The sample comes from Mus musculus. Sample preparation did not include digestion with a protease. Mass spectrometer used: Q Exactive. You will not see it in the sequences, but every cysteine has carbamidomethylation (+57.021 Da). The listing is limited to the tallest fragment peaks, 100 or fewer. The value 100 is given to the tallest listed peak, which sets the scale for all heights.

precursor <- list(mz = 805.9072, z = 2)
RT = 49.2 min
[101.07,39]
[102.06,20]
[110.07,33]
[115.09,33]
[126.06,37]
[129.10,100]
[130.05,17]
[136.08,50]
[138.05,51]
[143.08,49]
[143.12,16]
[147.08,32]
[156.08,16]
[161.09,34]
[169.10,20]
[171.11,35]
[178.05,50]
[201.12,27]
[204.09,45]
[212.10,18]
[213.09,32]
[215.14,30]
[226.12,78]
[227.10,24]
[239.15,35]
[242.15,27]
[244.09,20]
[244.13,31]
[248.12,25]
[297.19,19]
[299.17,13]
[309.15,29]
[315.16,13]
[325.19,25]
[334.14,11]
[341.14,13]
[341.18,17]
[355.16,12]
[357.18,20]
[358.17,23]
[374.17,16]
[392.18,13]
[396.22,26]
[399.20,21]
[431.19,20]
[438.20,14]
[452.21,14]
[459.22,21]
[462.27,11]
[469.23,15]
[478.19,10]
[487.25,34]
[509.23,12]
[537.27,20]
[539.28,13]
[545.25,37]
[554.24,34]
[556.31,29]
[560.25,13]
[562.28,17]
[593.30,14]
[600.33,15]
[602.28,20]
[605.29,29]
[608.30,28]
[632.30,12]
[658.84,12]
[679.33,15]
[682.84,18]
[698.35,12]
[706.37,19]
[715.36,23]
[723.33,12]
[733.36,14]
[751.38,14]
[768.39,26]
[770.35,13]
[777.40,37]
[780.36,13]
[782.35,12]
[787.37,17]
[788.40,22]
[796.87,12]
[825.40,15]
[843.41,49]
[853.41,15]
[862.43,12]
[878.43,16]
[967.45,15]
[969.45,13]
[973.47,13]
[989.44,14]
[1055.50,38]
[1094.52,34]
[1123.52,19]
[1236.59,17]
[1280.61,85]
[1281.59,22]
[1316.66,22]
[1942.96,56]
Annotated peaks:
| m/z | ion |
|---|---|
| 161.09 | y2 |
| 556.31 | y7 |
| 768.39 | y9 |
| 201.12 | b2 |
| 487.25 | b5 |
| 600.33 | b6 |
| 715.36 | b7 |
| 843.41 | b8 |
| 1055.50 | b10 |
| 1280.61 | b13 |
| 143.08 | y2-H2O |
| 878.43 | y10-H2O |
| 341.18 | b4-H2O |
| 469.23 | b5-H2O |
| 825.40 | b8-H2O |
Matches:
1. ISSAQLDQPDPGAVAAA: 0.99
PTMs: none; Elemental formula: C68H111N19O26; Precursor error: +3.2 ppm; Bonds covered: 8 of 16; Protein match: Triokinase/FMN cyclase (Tkfc, Q8VC30); Position in protein: 547-563; Taxon: Mus musculus; Neutral mass: 1609.800 Da